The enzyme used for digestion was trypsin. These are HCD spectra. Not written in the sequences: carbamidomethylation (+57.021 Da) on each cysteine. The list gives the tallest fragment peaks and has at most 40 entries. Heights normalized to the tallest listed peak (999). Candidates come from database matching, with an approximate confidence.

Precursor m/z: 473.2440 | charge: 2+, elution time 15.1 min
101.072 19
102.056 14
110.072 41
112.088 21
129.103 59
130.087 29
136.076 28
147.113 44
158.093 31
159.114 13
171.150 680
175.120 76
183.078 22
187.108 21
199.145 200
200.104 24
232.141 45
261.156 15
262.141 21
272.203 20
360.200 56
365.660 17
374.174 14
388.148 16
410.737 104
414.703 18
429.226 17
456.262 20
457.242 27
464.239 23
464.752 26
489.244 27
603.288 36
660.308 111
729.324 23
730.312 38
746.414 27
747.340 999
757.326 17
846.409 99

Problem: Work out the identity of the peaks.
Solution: imm. Q 101.072, imm. E 102.056, imm. R-NH3 112.088, y1-NH3 158.093, int(VS-CO) 159.114, a2 171.150, y1 175.120, int(VS) 187.108, b2 199.145, y2 232.141, y3 360.200, y7-NH3 2+ 365.660, y7 2+ 374.174, int(SGNE) 388.148, y8-H2O 2+ 414.703, b5 457.242, p-H2O 2+ 464.239, y4 489.244, y5 603.288, y6 660.308, y7-H2O 729.324, y7-NH3 730.312, y7 747.340, y8 846.409

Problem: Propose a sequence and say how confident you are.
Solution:
* VVSGNEQGR (99%)